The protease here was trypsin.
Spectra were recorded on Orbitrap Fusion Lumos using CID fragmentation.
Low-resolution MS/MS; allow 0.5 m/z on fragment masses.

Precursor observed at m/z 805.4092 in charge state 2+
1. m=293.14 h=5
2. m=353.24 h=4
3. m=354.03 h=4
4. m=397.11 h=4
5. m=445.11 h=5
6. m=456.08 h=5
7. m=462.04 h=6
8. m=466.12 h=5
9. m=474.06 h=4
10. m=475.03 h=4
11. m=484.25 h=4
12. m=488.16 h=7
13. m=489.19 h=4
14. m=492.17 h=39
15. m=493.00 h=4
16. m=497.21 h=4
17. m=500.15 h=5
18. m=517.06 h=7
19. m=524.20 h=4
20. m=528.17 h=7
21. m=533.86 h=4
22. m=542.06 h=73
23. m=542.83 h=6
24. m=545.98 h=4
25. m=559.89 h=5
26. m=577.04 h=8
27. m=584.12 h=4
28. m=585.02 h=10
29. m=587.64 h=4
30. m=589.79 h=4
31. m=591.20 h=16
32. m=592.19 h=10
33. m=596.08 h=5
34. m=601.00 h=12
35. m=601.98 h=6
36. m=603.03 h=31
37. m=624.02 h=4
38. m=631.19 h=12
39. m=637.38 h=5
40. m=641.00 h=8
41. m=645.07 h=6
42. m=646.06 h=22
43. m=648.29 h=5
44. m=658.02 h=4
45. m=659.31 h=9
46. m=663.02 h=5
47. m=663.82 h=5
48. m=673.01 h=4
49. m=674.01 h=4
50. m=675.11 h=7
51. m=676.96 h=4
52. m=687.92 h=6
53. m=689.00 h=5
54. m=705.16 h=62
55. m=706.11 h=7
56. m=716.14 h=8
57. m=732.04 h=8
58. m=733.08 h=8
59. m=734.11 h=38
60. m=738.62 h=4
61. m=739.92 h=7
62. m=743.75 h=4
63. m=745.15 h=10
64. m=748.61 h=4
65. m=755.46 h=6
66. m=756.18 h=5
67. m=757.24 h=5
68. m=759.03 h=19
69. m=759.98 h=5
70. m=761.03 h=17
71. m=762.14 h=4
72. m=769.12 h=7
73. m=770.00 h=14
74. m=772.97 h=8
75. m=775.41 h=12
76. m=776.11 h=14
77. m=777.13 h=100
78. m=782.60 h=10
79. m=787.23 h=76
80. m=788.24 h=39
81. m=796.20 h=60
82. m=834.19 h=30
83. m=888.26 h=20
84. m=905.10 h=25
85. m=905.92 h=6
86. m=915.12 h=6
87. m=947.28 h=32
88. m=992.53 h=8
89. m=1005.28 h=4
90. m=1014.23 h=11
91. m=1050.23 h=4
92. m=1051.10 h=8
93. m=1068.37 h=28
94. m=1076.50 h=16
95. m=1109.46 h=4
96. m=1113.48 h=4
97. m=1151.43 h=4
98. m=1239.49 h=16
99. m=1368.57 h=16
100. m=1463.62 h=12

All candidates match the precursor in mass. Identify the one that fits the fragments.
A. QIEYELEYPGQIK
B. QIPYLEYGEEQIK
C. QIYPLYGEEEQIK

A, peptide QIEYELEYPGQIK. In terms of matched b and y ions, the counts are 16 for A, 4 for B and 6 for C.

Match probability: 0.99
Fragment matches: y4 at 445.11; y5 at 542.06; y6 at 705.16; y7 at 834.19; y8 at 947.28; y9 at 1076.50; y10 at 1239.49; y11 at 1368.57; b5 at 663.02; b6 at 776.11; b7 at 905.10; b8 at 1068.37; b4-NH3 at 517.06; b5-H2O at 645.07; b5-NH3 at 646.06; b6-NH3 at 759.03; b7-NH3 at 888.26; b8-H2O at 1050.23; b8-NH3 at 1051.10; b12 or y12-H2O at 1463.62; precursor-H2O++ at 796.20; y6 M+1 at 706.11; b6-NH3 M+1 at 759.98; b7 M+1 at 905.92